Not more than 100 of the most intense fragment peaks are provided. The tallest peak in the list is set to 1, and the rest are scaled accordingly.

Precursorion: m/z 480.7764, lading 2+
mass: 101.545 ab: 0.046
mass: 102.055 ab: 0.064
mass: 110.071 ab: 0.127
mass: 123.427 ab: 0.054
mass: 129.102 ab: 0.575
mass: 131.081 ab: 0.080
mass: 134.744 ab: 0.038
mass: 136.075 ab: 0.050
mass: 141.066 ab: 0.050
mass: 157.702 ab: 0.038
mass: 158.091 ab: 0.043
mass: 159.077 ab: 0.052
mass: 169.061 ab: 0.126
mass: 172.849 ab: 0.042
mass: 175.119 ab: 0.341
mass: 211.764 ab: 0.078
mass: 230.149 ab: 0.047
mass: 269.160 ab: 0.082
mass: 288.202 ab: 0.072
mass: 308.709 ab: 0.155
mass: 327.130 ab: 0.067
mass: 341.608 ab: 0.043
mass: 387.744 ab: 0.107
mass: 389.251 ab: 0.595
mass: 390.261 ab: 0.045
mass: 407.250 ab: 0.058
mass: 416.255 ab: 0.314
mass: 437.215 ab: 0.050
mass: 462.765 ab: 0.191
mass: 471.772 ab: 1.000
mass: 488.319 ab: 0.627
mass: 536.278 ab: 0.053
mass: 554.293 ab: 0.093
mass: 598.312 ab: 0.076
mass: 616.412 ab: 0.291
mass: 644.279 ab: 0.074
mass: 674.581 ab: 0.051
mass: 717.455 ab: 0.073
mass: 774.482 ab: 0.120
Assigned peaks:
a1 102.055
y1-NH3 158.091
a2 159.077
b2-H2O 169.061
y1 175.119
internal-TK 230.149
y2 288.202
y5^2+ 308.709
b4-H2O 327.130
y7^2+ 387.744
y3 389.251
y8-H2O^2+ 407.250
y8^2+ 416.255
precursor-H2O^2+ 471.772
y4 488.319
b6-H2O 554.293
y5 616.412
y6 717.455
y7 774.482
Peptide: EGGTKVTIR
Confidence in the match: 99%
Modifications: none | Molecular formula: C40H73N13O14 | Calculated mass: 959.5400 Da | Precursor mass error: -1.8 ppm | Explained intensity: 70% | Backbone bonds with an ion: 8 of 8 | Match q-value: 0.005 | Neutral mass: 959.538 Da | Residues the ladder does not order: none

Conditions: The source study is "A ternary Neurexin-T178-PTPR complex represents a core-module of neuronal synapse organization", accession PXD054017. Species in the dataset: Mus musculus and Rattus norvegicus. The peptides result from digestion with trypsin.